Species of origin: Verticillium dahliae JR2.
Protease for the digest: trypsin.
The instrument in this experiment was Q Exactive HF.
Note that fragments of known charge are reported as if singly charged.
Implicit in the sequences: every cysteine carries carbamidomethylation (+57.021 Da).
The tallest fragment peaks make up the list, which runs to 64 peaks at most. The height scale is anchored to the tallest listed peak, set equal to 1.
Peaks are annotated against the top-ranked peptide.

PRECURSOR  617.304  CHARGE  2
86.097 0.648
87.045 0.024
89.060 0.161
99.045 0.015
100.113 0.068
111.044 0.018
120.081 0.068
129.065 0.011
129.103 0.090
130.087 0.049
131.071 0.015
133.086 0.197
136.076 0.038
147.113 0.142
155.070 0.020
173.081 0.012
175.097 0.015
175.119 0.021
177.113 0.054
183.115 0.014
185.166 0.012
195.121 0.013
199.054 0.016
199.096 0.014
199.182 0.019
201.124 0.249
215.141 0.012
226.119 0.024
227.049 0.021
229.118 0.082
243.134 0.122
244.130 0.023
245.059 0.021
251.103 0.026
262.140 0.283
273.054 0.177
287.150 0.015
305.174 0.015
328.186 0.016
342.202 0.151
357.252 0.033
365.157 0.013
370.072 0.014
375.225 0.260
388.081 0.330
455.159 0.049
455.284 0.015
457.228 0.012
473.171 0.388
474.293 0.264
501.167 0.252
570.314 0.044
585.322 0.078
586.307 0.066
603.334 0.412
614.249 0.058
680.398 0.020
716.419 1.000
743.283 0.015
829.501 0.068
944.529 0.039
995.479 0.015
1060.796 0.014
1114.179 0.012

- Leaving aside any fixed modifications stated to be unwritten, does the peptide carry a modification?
  Nope.

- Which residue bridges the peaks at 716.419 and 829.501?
  The separation is 113.082, consistent with leucine or isoleucine (L/I) at residue mass 113.084.

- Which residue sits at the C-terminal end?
  K, that is, lysine.

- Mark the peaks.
  147.113: y1
262.140: y2
375.225: y3
474.293: y4
603.334: y5
716.419: y6
829.501: y7
944.529: y8
129.103: y1-H2O
130.087: y1-NH3
244.130: y2-H2O
585.322: y5-H2O
586.307: y5-NH3
201.124: DI-CO internal
215.141: LE-CO internal
229.118: DI internal
243.134: LE internal
328.186: VLD internal
342.202: DIL internal
455.284: ILEV internal
457.228: EVLD internal
86.097: imm L/I

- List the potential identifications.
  {"CEDILEVLDK": "secure, 99%"}

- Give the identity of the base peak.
  Peak m/z 716.419 -> y6: the last 6 residues (LEVLDK), charge 1+.

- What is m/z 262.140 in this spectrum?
  m/z 262.140 corresponds to y2, i.e. the last 2 residues (DK), charge 1+.

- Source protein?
  14-3-3 domain-containing protein (BJF96_g4740, A0A444S428), residues 96 to 105.